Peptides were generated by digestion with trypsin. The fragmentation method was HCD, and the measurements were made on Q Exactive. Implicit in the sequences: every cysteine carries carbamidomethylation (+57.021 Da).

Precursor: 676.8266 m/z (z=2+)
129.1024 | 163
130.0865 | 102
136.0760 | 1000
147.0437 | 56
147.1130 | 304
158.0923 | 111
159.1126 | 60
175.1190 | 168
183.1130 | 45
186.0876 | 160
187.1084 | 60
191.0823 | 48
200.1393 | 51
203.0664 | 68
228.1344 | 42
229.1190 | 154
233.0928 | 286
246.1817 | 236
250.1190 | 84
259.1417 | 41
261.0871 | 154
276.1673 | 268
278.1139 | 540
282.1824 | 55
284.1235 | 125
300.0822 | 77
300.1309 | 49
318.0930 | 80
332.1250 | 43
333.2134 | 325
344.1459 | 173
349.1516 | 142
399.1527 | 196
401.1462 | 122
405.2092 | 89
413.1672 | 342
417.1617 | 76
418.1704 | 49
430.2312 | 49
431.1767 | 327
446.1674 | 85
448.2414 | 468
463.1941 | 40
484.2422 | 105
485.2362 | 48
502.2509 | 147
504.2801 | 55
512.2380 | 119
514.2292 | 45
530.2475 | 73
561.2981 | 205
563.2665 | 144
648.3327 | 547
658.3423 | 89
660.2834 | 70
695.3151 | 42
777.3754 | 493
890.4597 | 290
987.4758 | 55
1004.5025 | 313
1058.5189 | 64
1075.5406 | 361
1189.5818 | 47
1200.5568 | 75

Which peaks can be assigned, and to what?
175.12 is y1+ +R; 276.17 is y2+ +T; 405.21 is y3+ +E; 504.28 is y4+ +V; 561.30 is y5+ +G; 648.33 is y6+ +S; 777.38 is y7+ +E; 890.46 is y8+ +L; 1004.50 is y9+ +N; 1075.54 is y10+ +A; 1189.58 is y11+ +N; 278.11 is b2+ +YN; 349.15 is b3+ +A; 463.19 is b4+ +N; 158.09 is y1-NH3+; 259.14 is y2-NH3+; 987.48 is y9-NH3+; 1058.52 is y10-NH3+; 261.09 is b2-NH3+; 332.13 is b3-NH3+; 446.17 is b4-NH3+; 250.12 is a2+; 186.09 is internal NA; 200.14 is internal NL-CO; 228.13 is internal NL; 229.12 is internal VE; 300.13 is internal NAN; 136.08 is Imm-Y

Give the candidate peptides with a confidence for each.
YNANLESGVETR
ID confidence: 99%
Lower-ranked matches: nothing close

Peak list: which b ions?
b2, b3 and b4.

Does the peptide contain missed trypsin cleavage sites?
Zero.

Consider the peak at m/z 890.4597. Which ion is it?
At m/z 890.4597 the ion is y8+, which denotes the last 8 residues (LESGVETR), charge 1+.